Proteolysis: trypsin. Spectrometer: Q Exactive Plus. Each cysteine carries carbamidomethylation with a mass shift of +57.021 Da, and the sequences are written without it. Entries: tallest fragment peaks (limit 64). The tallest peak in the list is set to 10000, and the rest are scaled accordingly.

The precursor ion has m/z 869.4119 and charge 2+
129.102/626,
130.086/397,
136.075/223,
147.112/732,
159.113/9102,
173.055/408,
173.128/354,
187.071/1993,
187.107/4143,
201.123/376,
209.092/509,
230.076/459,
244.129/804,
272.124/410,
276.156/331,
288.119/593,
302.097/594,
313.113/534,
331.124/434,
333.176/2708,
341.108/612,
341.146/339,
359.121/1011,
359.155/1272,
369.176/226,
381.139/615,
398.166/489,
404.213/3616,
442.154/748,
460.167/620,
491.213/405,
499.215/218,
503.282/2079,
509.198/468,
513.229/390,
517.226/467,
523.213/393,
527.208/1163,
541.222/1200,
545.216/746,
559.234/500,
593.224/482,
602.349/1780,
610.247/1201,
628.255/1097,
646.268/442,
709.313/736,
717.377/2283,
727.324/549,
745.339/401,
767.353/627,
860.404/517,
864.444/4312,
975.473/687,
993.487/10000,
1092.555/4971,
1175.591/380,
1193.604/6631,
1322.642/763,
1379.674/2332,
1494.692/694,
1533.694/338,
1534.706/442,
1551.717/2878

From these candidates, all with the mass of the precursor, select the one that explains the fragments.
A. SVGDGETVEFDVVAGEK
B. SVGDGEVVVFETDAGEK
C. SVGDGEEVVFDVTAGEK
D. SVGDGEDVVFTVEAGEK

A; SVGDGETVEFDVVAGEK. The b and y ion matches total 21 for A, 13 for B, 13 for C and 13 for D.

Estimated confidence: near certain, 99%
Assigned peaks:
129.102  y1-H2O
130.086  y1-NH3
147.112  y1
159.113  a2
173.055  int GD
173.128  int TV-CO
187.071  int GE
187.107  b2
201.123  int TV
230.076  int GDG
244.129  b3
272.124  int VGD
276.156  y2
288.119  int GET
302.097  int DGE
333.176  y3
341.146  b4-H2O
359.121  int GDGE
359.155  b4
398.166  b5-H2O
404.213  y4
491.213  int VEFD
503.282  y5
517.226  a6
527.208  b6-H2O
545.216  b6
602.349  y6
628.255  b7-H2O
646.268  b7
717.377  y7
727.324  b8-H2O
745.339  b8
767.353  y15-H2O++
860.404  precursor-H2O++
864.444  y8
975.473  y9-H2O
993.487  y9
1092.555  y10
1175.591  y11-H2O
1193.604  y11
1322.642  y12
1379.674  y13
1494.692  y14
1533.694  y15-H2O
1534.706  y15-H2O M+1
1551.717  y15